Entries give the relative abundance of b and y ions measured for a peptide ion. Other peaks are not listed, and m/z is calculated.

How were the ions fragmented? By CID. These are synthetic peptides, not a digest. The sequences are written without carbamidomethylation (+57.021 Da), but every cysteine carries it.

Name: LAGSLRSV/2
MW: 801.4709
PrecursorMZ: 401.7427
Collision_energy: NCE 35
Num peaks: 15
185.128 35 b2
205.118 2 y2
242.150 3 b3
309.682 2 y6++
329.182 5 b4
343.203 2 b7++
345.201 2 y7++
361.219 5 y3
442.266 2 b5
474.303 11 y4
561.336 5 y5
598.367 3 b6
618.357 100 y6
685.399 2 b7
689.394 13 y7

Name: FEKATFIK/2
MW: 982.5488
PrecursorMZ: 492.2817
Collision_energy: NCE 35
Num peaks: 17
147.113 6 y1
260.197 6 y2
277.118 24 b2
290.179 2 y5++
354.226 27 y6++
362.687 1 b6++
405.213 9 b3
407.265 8 y3
418.747 10 y7++
476.250 9 b4
508.313 15 y4
577.298 3 b5
579.350 54 y5
707.445 100 y6
724.366 11 b6
836.488 8 y7
837.451 26 b7

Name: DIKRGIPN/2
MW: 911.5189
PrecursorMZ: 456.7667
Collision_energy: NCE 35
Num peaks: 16
229.118 6 b2
230.114 61 y2
257.161 1 b4++
285.672 2 b5++
342.214 22 b6++
343.198 7 y3
357.213 7 b3
390.740 39 b7++
399.253 100 y7++
400.219 7 y4
513.314 2 b4
556.320 6 y5
570.336 4 b5
683.420 83 b6
684.415 38 y6
780.473 1 b7

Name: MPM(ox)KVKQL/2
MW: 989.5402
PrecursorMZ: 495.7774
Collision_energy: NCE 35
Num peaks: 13
229.101 2 b2
260.160 5 y2
366.201 2 b6++
381.731 14 y6++
388.255 5 y3
430.230 100 b7++
487.324 26 y4
504.231 2 b4
603.299 7 b5
615.419 5 y5
731.394 8 b6
762.454 6 y6
859.453 11 b7

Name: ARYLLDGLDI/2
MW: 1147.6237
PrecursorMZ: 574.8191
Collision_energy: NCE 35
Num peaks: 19
228.146 3 b2
247.129 39 y2
360.213 4 y3
391.209 2 b3
395.216 2 b7++
417.234 8 y4
451.758 24 b8++
504.293 23 b4
509.272 80 b9++
532.261 23 y5
539.301 7 y9++
617.377 40 b5
645.345 12 y6
732.404 28 b6
758.429 4 y7
789.425 13 b7
902.509 100 b8
921.493 7 y8
1017.536 47 b9

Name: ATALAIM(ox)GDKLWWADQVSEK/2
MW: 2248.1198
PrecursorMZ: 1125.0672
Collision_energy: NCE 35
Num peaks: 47
357.213 3 b4
363.187 19 y3
428.250 14 b5
462.256 14 y4
494.760 2 b10++
541.334 12 b6
551.302 2 b11++
590.314 51 y5
631.314 3 y10++
688.370 14 b7
705.341 40 y6
737.382 3 b13++
745.391 6 b8
752.875 2 y12++
772.900 5 b14++
776.378 51 y7
781.386 1 y13++
830.414 2 b15++
854.904 14 y14++
860.418 19 b9
894.443 7 b16++
911.446 23 y15++
943.977 9 b17++
946.964 12 y16++
962.458 100 y8
987.493 4 b18++
988.513 15 b10
1003.506 13 y17++
1039.025 24 y18++
1052.014 12 b19++
1089.549 22 y19++
1101.597 47 b11
1148.537 76 y9
1261.621 35 y10
1287.677 54 b12
1389.716 54 y11
1473.756 26 b13
1504.743 6 y12
1544.793 24 b14
1561.765 46 y13
1659.820 49 b15
1708.800 25 y14
1787.879 7 b16
1821.884 7 y15
1886.947 13 b17
1892.921 9 y16
1973.979 3 b18

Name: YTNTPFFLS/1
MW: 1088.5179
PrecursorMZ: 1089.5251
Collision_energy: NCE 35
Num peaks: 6
610.324 17 y5
711.371 3 y6
724.330 2 b6
825.414 2 y7
871.398 19 b7
984.483 100 b8

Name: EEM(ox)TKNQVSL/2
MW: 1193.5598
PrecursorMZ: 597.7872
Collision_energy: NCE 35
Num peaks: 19
219.134 100 y2
259.092 4 b2
318.202 11 y3
395.227 3 y7++
406.128 4 b3
439.190 5 b7++
446.261 4 y4
468.745 16 y8++
488.724 45 b8++
532.240 61 b9++
533.266 7 y9++
560.304 27 y5
635.271 7 b5
688.399 18 y6
789.446 22 y7
877.372 16 b7
936.482 12 y8
976.440 61 b8
1063.472 3 b9

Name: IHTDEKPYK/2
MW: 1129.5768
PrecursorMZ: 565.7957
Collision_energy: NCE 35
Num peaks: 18
234.116 14 b4++
251.150 63 b2
298.637 2 b5++
310.176 4 y2
352.198 8 b3
390.200 7 y6++
407.229 20 y3
440.724 7 y7++
467.225 13 b4
492.743 22 b8++
509.254 46 y8++
535.324 30 y4
596.267 8 b5
664.366 22 y5
724.362 12 b6
779.393 13 y6
880.441 100 y7
984.479 15 b8

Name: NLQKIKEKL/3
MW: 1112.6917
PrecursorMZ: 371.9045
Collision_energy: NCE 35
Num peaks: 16
132.102 3 y1
195.123 1 y3++
228.134 2 b2
242.648 2 b4++
260.197 2 y2
315.713 20 y5++
356.193 7 b3
363.237 10 b6++
379.760 2 y6++
389.239 1 y3
427.758 5 b7++
443.790 13 y7++
484.288 2 b4
491.806 18 b8++
500.332 100 y8++
517.334 2 y4

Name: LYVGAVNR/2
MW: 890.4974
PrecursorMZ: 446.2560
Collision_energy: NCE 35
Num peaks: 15
175.119 11 y1
277.155 100 b2
289.162 5 y2
308.182 9 y6++
376.223 25 b3
388.230 11 y3
389.714 47 y7++
433.245 5 b4
459.267 7 y4
504.282 12 b5
516.289 54 y5
603.350 4 b6
615.357 93 y6
717.393 2 b7
778.421 4 y7

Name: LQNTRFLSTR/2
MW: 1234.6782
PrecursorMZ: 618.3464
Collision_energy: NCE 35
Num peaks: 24
175.119 20 y1
242.150 53 b2
276.167 27 y2
307.174 3 b5++
312.179 10 y5++
356.193 10 b3
363.199 63 y3
390.230 13 y6++
437.251 3 b7++
440.754 30 y7++
457.241 17 b4
476.283 63 y4
480.767 33 b8++
497.775 20 y8++
531.291 17 b9++
561.804 57 y9++
613.342 27 b5
623.351 73 y5
760.410 30 b6
779.452 7 y6
873.494 100 b7
960.526 63 b8
994.543 7 y8
1061.574 87 b9

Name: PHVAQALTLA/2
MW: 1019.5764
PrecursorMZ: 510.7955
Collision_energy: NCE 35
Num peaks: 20
203.139 30 y2
235.119 9 b2
302.664 2 b6++
304.187 22 y3
334.187 4 b3
359.206 9 b7++
405.224 9 b4
409.730 57 b8++
417.271 28 y4
462.269 7 y9++
466.272 80 b9++
488.308 24 y5
533.283 22 b5
604.320 39 b6
616.366 9 y6
687.404 7 y7
717.404 85 b7
786.472 2 y8
818.452 100 b8
931.536 2 b9